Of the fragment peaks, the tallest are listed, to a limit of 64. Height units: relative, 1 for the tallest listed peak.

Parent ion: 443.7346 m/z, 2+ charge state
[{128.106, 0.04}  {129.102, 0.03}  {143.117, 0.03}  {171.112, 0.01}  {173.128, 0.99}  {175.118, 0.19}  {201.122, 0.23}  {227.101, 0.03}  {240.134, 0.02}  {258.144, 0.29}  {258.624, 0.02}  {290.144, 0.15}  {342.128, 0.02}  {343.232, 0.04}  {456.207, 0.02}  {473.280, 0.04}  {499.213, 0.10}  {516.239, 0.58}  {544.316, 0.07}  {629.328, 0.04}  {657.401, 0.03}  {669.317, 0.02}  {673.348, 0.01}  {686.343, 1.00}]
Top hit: SIGLPEDR
Reliability: 99%
Next best: none found
PTMs: none
Molecular formula: C37H63N11O14
Precursor mass error: -1.1 ppm
Matched intensity: 93%
Bond coverage: 5 of 7
Protein match: Sodium-type flagellar protein MotY (VC_1008, Q9KT95)
Residues: 251-258
Species: Vibrio cholerae
Measured neutral mass: 885.455 Da
Residues the ladder does not order: S1-I2, P5-E6
Explained peaks:
| m/z | ion |
|---|---|
| 686.343 | y6 |
| 173.128 | a2 |
| 516.239 | y4 |
| 258.144 | b3 |
| 201.122 | b2 |
| 175.118 | y1 |
| 290.144 | y2 |
| 499.213 | y4-17 |
| 629.328 | y5 |
| 143.117 | internal-IG-28 |
| 227.101 | internal-PE |
| 342.128 | internal-PED |
| 669.317 | y6-17 |
| 240.134 | b3-18 |
| 258.624 | y4^2 |
| 171.112 | internal-IG |

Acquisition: Sample from Vibrio cholerae O1 biovar El Tor str. N16961. The sample: material: cell lysate immunoprecipitate; genotype: wild type with SPA-tagged vcdP over-expression plasmid; treatment: anti-FLAG pull-down; medium: LB; time: mid-log phase. Digest: trypsin. Spectra from Q Exactive Plus, fragmentation method HCD.